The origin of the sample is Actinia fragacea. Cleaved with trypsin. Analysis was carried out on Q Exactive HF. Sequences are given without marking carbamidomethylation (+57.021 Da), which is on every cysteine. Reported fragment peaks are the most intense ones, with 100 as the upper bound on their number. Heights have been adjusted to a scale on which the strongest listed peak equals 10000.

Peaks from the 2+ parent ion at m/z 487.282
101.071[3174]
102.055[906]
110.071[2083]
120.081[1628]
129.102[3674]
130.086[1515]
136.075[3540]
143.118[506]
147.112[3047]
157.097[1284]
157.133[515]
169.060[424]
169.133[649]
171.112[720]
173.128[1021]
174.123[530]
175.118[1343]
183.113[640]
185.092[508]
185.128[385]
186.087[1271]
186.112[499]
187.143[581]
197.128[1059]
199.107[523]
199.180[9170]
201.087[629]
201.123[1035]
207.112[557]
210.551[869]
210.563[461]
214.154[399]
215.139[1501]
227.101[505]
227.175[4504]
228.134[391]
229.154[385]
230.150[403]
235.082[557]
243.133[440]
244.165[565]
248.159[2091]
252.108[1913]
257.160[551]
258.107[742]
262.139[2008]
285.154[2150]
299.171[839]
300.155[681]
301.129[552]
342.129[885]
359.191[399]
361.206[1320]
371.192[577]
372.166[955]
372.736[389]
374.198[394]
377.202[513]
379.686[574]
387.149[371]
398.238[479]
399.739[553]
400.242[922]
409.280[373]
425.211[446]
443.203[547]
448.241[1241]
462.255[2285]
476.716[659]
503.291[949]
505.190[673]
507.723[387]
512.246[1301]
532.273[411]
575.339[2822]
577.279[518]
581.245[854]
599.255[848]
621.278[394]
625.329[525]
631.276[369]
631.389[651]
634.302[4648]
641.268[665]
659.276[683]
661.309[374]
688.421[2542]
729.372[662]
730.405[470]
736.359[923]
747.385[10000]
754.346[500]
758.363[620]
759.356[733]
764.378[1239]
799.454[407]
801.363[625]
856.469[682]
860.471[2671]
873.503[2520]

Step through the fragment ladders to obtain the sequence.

The precursor sits at m/z 487.282 with charge 2+, so the neutral mass is 972.549 Da.

We read the y series from the C-terminus, starting from water plus a proton (19.018):
y1 147.112: +128.094 = K
y2 248.159: +101.047 = T
y3 377.202: +129.043 = E
y4 448.241: +71.039 = A
y5 577.279: +129.038 = E
y6 634.302: +57.023 = G
y7 747.385: +113.083 = L/I
y8 860.471: +113.086 = L/I
From the final y ion to the whole peptide (MH+): 113.09 = L/I

This spectrum was matched to ILLGEAETK, which has a computed mass of 972.549 Da. Telling L from I takes more than these masses.

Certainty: 0.99
Annotated peaks: 102.055 imm. E, 129.102 y1-H2O, 130.086 y1-NH3, 147.112 y1, 199.180 a2, 227.175 b2, 230.150 y2-H2O, 248.159 y2, 258.107 int GEA, 300.155 int LGE, 359.191 y3-H2O, 371.192 int LGEA, 374.198 y7 2+, 377.202 y3, 387.149 int GEAE, 448.241 y4, 577.279 y5, 634.302 y6, 729.372 y7-H2O, 747.385 y7, 860.471 y8